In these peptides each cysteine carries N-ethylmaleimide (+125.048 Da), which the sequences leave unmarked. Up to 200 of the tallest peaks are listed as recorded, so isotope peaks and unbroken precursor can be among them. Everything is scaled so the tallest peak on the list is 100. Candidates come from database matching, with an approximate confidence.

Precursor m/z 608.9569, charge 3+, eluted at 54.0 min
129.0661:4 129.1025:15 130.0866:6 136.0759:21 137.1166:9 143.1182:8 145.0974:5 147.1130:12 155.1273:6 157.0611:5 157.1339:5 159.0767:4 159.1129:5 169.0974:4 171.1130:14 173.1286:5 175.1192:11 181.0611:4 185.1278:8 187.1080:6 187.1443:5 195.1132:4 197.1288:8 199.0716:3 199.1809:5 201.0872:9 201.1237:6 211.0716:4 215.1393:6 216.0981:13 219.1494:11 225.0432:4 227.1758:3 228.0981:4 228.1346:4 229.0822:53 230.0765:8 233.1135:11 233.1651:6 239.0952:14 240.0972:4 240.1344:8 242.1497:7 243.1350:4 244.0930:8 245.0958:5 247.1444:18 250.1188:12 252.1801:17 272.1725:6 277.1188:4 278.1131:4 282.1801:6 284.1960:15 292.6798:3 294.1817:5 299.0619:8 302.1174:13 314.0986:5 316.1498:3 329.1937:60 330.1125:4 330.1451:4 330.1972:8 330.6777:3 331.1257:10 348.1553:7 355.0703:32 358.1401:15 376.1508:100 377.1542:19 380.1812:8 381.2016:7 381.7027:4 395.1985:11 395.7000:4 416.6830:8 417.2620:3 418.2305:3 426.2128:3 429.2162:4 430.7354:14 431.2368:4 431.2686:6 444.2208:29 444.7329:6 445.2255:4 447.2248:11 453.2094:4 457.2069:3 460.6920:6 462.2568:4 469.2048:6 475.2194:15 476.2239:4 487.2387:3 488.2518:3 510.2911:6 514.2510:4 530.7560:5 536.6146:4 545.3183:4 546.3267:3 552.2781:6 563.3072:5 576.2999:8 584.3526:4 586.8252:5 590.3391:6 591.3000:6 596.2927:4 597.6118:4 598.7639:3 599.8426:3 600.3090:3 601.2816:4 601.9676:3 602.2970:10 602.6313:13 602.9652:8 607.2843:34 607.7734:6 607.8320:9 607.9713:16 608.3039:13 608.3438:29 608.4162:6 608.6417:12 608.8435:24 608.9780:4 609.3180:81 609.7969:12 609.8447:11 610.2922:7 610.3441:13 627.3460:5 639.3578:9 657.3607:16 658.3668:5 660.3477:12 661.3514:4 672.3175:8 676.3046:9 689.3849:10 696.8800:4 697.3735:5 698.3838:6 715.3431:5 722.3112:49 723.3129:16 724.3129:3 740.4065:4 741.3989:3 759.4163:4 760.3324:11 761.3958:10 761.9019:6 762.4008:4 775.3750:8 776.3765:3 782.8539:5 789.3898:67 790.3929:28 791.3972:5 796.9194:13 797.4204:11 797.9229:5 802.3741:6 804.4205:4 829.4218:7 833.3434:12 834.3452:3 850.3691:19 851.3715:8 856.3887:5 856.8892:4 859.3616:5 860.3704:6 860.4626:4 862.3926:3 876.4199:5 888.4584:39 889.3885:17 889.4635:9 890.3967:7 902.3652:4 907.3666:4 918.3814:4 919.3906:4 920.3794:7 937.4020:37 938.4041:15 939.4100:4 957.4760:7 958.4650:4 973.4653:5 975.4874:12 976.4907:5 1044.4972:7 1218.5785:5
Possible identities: {"IFRQDEVSQDYN(+0.98)GPR": "very high"}
Calculated mass: 1823.8438 Da | Error: +2.8 ppm | Intensity explained: 34% | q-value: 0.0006
Ions assigned: 789.3898 b6, 329.1937 y3, 722.3112 y6, 888.4584 b7, 937.4020 y8, 607.2843 y5, 444.2208 y4, 790.3929 b6 iso1, 136.0759 Imm-Y, 850.3691 y7, 723.3129 y6 iso1, 938.4041 y8 iso1, 833.3434 y7-NH3, 660.3477 b5, 975.4874 b8, 175.1192 y1, 395.1985 b6^2, 331.1257 int. SQD, 761.3958 a6, 889.4635 b7 iso1, 416.6830 y7-H2O^2, 851.3715 y7 iso1, 330.1972 y3 iso1, 957.4760 b8-H2O, 920.3794 y8-NH3, 552.2781 b9^2, 233.1651 a2, 272.1725 y2, 460.6920 y8-NH3^2, 444.7329 b7^2, 469.2048 y8^2, 1218.5785 b10, 791.3972 b6 iso2, 856.3887 y14^2, 976.4907 b8 iso1, 782.8539 y13^2, 919.3906 y8-H2O, 545.3183 b4, 445.2255 y4 iso1, 856.8892 y14^2 iso1, 395.7000 b6^2 iso1, 661.3514 b5 iso1, 762.4008 a6 iso1, 958.4650 b8-NH3, 601.2816 b10-NH3^2, 860.4626 a7, 939.4100 y8 iso2, 330.6777 b5^2, 724.3129 y6 iso2, 488.2518 b8^2, 417.2620 b3, 426.2128 y4-H2O, 834.3452 y7-NH3 iso1, 316.1498 int. EVS

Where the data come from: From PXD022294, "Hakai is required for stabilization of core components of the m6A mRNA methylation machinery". Biological source: Drosophila melanogaster. Sample details: strain: S2R+; material: cells; silac mix: Hakai knockdown (heavy) vs lacZ control knockdown (light), forward. Digest: trypsin. The measurements used Q Exactive Plus as the mass spectrometer and HCD for fragmentation.